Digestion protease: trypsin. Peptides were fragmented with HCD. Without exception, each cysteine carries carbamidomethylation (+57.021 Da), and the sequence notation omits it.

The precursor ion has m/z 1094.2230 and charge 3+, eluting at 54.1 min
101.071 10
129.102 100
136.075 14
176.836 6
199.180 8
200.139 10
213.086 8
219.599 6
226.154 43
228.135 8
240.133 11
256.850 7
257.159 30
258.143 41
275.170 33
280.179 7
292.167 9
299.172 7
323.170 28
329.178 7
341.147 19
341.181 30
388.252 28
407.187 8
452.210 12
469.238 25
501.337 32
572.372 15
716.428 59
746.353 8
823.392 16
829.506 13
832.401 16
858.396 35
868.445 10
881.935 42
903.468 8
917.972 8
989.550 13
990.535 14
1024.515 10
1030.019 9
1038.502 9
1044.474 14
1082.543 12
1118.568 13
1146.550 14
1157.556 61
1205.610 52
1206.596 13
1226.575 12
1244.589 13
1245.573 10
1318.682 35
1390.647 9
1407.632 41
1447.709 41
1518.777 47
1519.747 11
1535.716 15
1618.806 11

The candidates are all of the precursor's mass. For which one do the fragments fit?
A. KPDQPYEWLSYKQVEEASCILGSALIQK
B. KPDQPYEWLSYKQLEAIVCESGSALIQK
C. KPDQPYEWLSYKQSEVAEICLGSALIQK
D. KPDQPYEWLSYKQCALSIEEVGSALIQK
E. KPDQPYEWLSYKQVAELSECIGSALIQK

The answer is E. Matches (b and y ions) = 19 for A, 15 for B, 19 for C, 15 for D and 24 for E.

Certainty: 0.99
Ions assigned:
129.10: y1-H2O
1157.56: b9
716.43: y7
1205.61: y11
1518.78: y14
226.15: b2
881.94: b14++
1447.71: y13
258.14: y2-NH3
1407.63: b11
1318.68: y12
858.40: b7
275.17: y2
501.34: y4
341.18: b3
257.16: y2-H2O
388.25: y3
323.17: b3-H2O
469.24: b4
341.15: internal PDQ
823.39: b13-H2O++
832.40: b13++
572.37: y5
1535.72: b12
1044.47: b8
136.08: imm Y
1146.55: b19++
1244.59: b10
829.51: y8
1118.57: y10
989.55: y9
1226.58: b20++
452.21: b4-NH3
1519.75: y26-NH3++
101.07: imm Q
200.14: internal QV-CO
1030.02: b17-NH3++
1390.65: b24++
292.17: internal YK
1038.50: b17++
213.09: internal PD
228.14: internal QV
299.17: internal QVA
329.18: internal IGSA